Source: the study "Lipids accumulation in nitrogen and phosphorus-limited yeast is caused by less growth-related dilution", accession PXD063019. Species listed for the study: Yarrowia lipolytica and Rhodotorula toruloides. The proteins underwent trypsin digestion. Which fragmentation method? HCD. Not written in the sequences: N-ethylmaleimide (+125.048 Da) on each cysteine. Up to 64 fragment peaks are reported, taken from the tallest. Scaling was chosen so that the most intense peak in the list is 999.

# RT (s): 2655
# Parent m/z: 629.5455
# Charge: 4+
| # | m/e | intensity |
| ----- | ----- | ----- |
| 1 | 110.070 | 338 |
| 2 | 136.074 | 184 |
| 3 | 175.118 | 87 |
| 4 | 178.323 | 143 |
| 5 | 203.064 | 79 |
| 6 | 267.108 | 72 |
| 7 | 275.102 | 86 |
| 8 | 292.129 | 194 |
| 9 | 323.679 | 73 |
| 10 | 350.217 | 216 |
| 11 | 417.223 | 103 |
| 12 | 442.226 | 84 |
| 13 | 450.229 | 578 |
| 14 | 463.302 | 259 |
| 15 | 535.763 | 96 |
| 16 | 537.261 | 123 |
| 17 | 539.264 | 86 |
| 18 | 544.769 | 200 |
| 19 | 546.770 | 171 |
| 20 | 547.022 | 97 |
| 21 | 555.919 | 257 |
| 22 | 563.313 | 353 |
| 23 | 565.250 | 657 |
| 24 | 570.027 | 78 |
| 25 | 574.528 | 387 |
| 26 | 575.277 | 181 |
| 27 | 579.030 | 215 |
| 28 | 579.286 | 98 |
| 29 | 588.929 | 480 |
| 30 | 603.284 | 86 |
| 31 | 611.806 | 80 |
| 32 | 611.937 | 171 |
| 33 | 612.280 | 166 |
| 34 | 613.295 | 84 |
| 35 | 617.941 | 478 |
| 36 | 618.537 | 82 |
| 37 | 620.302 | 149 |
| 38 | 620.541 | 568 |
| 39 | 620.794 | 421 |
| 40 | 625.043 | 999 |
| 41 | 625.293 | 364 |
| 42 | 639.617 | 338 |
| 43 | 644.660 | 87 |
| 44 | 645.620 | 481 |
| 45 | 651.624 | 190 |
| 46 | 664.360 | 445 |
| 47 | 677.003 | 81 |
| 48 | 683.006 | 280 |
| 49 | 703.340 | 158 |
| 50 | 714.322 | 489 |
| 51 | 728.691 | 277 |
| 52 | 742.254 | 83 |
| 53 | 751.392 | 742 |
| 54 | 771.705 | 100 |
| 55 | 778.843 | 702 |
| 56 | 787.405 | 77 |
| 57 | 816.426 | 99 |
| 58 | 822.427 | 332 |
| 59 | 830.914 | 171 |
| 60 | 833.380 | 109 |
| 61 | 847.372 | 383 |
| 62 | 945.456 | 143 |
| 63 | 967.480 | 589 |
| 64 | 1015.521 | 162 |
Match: SDEHDSALSTLRDEHASTLSSTR (99%)
Matched intensity: 60%
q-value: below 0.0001
Measured neutral mass: 2514.153 Da
Termini: one end was not made by the enzyme
Matched peaks: 175.118 (y1); 450.229 (y4); 563.313 (y5); 664.360 (y6); 751.392 (y7); 822.427 (y8); 544.769 (y10^2); 787.405 (y14^2); 830.914 (y15^2); 644.660 (y18^3); 683.006 (y19^3); 728.691 (y20^3); 546.770 (y20^4); 771.705 (y21^3); 579.030 (y21^4); 203.064 (b2); 714.322 (b13^2); 778.843 (b14^2); 847.372 (b15^2); 565.250 (b15^3); 588.929 (b16^3); 617.941 (b17^3); 651.624 (b18^3); 323.679 (y6-18^2); 535.763 (y10-18^2); 625.043 (precursor-18^4); 625.293 (precursor-17^4); 267.108 (internal-EH); 110.070 (immonium H); 547.022 (y20^4 iso1); 579.286 (y21^4 iso1)